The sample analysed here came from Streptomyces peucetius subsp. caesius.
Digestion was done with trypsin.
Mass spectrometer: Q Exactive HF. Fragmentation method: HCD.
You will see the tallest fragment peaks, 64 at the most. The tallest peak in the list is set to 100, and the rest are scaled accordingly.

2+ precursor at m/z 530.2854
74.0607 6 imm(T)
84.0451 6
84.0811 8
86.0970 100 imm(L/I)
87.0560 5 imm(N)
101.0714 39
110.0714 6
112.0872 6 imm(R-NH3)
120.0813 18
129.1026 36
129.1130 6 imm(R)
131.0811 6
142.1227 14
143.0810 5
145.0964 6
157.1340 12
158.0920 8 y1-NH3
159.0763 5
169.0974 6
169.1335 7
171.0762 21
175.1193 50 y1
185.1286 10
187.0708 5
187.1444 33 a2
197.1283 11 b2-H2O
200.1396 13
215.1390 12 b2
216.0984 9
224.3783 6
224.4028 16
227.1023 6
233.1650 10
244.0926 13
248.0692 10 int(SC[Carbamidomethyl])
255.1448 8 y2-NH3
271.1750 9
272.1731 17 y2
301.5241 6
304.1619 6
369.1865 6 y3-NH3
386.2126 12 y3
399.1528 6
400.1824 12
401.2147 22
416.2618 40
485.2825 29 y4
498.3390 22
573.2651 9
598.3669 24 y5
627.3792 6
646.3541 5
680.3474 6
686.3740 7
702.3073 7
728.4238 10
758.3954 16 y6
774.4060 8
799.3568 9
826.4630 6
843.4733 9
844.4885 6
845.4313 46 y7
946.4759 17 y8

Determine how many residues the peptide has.
9 residues.

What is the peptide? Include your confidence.
ITSC[Carbamidomethyl]LVNPR
Match probability: 0.99